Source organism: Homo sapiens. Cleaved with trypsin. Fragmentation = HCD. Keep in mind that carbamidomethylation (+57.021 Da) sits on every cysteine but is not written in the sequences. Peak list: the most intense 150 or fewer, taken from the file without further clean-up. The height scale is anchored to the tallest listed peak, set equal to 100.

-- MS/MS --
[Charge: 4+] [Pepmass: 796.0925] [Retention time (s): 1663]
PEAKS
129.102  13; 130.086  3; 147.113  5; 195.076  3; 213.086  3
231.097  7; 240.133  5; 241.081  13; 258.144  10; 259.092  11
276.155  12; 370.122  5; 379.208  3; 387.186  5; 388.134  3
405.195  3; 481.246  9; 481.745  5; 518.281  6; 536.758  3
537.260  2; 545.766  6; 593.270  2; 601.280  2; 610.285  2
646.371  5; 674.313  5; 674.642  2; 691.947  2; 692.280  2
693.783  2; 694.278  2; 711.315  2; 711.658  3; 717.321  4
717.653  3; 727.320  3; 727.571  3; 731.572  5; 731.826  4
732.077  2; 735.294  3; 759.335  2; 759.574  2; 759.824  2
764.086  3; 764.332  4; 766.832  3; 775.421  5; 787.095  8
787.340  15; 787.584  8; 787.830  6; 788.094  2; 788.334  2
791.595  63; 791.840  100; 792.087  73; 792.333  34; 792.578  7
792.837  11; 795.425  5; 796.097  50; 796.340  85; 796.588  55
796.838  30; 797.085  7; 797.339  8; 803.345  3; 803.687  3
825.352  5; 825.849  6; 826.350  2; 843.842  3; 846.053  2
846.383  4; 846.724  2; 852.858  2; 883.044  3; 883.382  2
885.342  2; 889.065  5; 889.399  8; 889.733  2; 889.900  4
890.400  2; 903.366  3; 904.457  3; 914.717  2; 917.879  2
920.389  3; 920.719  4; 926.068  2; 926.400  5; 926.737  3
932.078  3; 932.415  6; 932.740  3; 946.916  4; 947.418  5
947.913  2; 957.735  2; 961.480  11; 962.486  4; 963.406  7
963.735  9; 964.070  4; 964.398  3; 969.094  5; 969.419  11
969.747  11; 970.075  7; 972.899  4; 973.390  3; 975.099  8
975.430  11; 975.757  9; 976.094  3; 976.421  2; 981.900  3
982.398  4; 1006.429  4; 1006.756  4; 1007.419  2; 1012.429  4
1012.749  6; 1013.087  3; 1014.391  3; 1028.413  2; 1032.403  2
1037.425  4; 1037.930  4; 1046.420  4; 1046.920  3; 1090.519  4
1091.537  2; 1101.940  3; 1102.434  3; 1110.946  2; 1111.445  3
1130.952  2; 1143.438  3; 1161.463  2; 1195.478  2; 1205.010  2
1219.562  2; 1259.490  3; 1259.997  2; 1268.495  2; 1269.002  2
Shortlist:
1. EEEEEKEEEKDKGDEEEEGEEKLEEK (prob. 0.99)
Elemental formula: C128H201N31O63
Monoisotopic mass: 3180.3477 Da
Matched intensity: 66%
Bond coverage: 22 of 25
Protein: Calnexin (CANX, P27824)
Residues: 526-551
Protein's organism: Homo sapiens
Precursor neutral mass: 3180.341 Da
Order not shown by the fragments: G13-D14
Annotated peaks: 791.840 (parent-NH3++++), 792.087 (parent-NH3++++ iso1), 791.595 (parent-H2O++++), 796.097 (parent++++), 792.333 (parent-NH3++++ iso2), 129.102 (y1-H2O), 241.081 (b2-H2O), 276.155 (y2), 975.430 (y24+++ iso1), 259.092 (b2), 961.480 (y8), 969.419 (b24+++), 969.747 (b24+++ iso1), 258.144 (y2-H2O), 481.246 (y8++), 975.757 (y24+++ iso2), 889.399 (y22+++ iso1), 975.099 (y24+++), 231.097 (a2), 792.578 (parent-NH3++++ iso3), 970.075 (b24+++ iso2), 932.415 (y23+++ iso1), 545.766 (y9++), 518.281 (y4), 787.830 (y13-H2O++), 825.849 (y14++ iso1), 775.421 (y6), 825.352 (y14++), 147.113 (y1), 889.065 (y22+++), 646.371 (y5), 926.400 (b23+++), 481.745 (y8++ iso1), 947.418 (y16++ iso1), 370.122 (b3-H2O), 387.186 (y3-H2O), 674.313 (y17+++), 731.572 (y24++++), 1090.519 (y9), 1037.930 (b17-H2O++ iso1), 982.398 (b16++ iso1), 972.899 (b16-H2O++), 731.826 (y24++++ iso1), 1012.429 (b25+++), 1037.425 (b17-H2O++), 717.321 (y18+++), 1046.420 (b17++), 962.486 (y8 iso1), 946.916 (y16++), 846.383 (y21+++ iso1), 130.086 (y1-NH3), 926.737 (b23+++ iso1), 1101.940 (b18-H2O++), 904.457 (y7), 976.094 (y24+++ iso3), 903.366 (b7), 1102.434 (b18-H2O++ iso1), 536.758 (y9-H2O++), 1111.445 (b18++ iso1), 932.078 (y23+++), 388.134 (b3), 379.208 (y6-H2O++), 766.832 (b12++), 843.842 (b14-H2O++), 1259.490 (b21-H2O++), 981.900 (b16++), 803.345 (y20+++), 405.195 (y3), 1143.438 (b9-H2O), 1014.391 (b8-H2O), 717.653 (y18+++ iso1), 1046.920 (b17++ iso1), 852.858 (b14++), 610.285 (y10++), 1110.946 (b18++), 826.350 (y14++ iso2), 1032.403 (b8), 674.642 (y17+++ iso1), 537.260 (y9-H2O++ iso1), 846.724 (y21+++ iso2), 1195.478 (b20-NH3++), 889.733 (y22+++ iso2), 593.270 (y15+++), 1219.562 (y10), 885.342 (b7-H2O), 947.913 (y16++ iso2), 1130.952 (b19-NH3++), 693.783 (b11-H2O++), 1268.495 (b21++), 1161.463 (b9), 1259.997 (b21-H2O++ iso1), 601.280 (y10-H2O++), 846.053 (y21+++), 788.334 (y13-H2O++ iso1), 732.077 (y24++++ iso2), 1269.002 (b21++ iso1)